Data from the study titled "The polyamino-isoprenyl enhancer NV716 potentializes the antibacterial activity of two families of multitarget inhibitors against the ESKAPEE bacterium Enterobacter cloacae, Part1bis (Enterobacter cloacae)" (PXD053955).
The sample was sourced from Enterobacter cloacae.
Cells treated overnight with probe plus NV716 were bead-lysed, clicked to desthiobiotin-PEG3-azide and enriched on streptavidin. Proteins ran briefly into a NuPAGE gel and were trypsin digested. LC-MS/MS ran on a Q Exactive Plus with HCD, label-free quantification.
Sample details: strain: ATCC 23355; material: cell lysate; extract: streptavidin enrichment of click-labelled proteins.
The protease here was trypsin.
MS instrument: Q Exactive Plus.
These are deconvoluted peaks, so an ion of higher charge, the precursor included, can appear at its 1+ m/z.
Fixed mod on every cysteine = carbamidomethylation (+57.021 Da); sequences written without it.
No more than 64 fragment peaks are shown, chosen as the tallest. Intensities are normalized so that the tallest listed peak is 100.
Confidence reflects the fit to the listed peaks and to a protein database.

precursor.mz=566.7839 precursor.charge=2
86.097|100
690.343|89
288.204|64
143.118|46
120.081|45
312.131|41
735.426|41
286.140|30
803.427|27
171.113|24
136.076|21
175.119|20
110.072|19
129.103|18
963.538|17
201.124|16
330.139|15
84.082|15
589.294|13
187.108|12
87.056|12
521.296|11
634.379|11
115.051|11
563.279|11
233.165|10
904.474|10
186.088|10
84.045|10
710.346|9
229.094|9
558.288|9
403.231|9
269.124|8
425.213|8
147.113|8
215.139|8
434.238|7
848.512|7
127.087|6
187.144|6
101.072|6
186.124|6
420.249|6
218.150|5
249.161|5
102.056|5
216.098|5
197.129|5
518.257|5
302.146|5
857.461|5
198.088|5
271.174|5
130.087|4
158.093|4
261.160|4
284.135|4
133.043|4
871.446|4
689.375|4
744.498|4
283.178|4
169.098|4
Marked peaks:
ion	m/z
immonium L/I	86.097
a1	87.056
b1	115.051
y1-NH3	158.093
y1	175.119
int. TI-CO	187.144
int. TI-H2O	197.129
int. NT-H2O	198.088
int. TI	215.139
int. NT	216.098
b2	229.094
y2-NH3	271.174
y2	288.204
a3	302.146
b3-H2O	312.131
b3	330.139
y3	403.231
b4-H2O	425.213
y4	518.257
y5	589.294
y6	690.343
y7	803.427
y8	904.474
Possible sequences:
1. (carb)-ANTITADDIR - fairly high, 90%
Modified residues: carbamylation on the N-terminus; Formula: C45H77N15O19; Error: +1.1 ppm; Intensity explained: 49%; Residues whose order the peaks leave open: none